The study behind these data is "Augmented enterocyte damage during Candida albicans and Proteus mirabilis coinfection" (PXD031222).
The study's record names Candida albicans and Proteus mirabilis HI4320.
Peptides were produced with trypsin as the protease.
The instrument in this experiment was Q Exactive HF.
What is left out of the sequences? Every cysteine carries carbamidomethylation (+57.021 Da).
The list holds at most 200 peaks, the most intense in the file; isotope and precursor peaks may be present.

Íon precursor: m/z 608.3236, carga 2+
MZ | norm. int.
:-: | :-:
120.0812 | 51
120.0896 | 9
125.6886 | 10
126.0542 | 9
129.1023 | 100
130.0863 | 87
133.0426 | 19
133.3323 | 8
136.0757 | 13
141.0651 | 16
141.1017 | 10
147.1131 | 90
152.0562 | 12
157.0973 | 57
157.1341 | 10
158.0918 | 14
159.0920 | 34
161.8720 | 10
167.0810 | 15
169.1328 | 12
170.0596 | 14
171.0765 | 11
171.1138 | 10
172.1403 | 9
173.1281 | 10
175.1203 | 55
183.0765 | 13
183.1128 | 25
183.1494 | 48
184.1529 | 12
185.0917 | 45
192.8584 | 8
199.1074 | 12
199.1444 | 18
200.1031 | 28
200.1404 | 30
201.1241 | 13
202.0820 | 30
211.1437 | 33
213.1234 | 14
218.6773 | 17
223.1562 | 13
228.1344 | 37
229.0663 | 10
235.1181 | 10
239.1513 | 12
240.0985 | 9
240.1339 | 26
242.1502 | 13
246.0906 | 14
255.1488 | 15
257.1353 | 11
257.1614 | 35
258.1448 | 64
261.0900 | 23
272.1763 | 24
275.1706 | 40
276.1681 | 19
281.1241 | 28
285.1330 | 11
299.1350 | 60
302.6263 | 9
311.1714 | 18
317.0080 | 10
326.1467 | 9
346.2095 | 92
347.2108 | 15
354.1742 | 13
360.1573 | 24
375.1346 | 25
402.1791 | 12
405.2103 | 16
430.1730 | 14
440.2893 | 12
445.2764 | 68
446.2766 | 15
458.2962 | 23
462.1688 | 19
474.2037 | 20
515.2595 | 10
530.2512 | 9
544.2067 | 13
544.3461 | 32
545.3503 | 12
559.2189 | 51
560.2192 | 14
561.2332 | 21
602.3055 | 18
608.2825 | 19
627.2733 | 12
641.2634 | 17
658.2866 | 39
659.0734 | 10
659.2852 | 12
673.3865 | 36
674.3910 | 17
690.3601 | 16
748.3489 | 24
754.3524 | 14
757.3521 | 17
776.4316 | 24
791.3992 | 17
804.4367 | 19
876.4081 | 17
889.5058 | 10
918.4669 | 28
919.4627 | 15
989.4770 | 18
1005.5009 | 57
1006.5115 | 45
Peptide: LPSNMEVVAQK
Est. probability: 0.99
Error: -0.2 ppm
Share of listed intensity explained: 49%
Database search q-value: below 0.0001
From protein: Exported protein (PMI2504, B4EWX2)
Organism: Proteus mirabilis
Observed mass: 1214.633 Da
Order not shown by the fragments: L1-P2
Marked peaks: 129.1023 = y1-H2O+ | 130.0863 = y1-NH3+ | 147.1131 = y1+ | 183.1494 = a2+ | 184.1529 = a2+ iso1 | 211.1437 = b2+ | 257.1614 = y2-H2O+ | 258.1448 = y2-NH3+ | 275.1706 = y2+ | 281.1241 = int PSN-H2O | 299.1350 = int PSN | 346.2095 = y3+ | 347.2108 = y3+ iso1 | 360.1573 = int MEV | 375.1346 = int NME | 430.1730 = int PSNM | 445.2764 = y4+ | 446.2766 = y4+ iso1 | 474.2037 = int NMEV | 544.3461 = y5+ | 545.3503 = y5+ iso1 | 559.2189 = int PSNME | 560.2192 = int PSNME iso1 | 658.2866 = int PSNMEV | 659.2852 = int PSNMEV iso1 | 673.3865 = y6+ | 674.3910 = y6+ iso1 | 754.3524 = b7-NH3+ | 804.4367 = y7+ | 918.4669 = y8+ | 919.4627 = y8+ iso1 | 1005.5009 = y9+ | 1006.5115 = y9+ iso1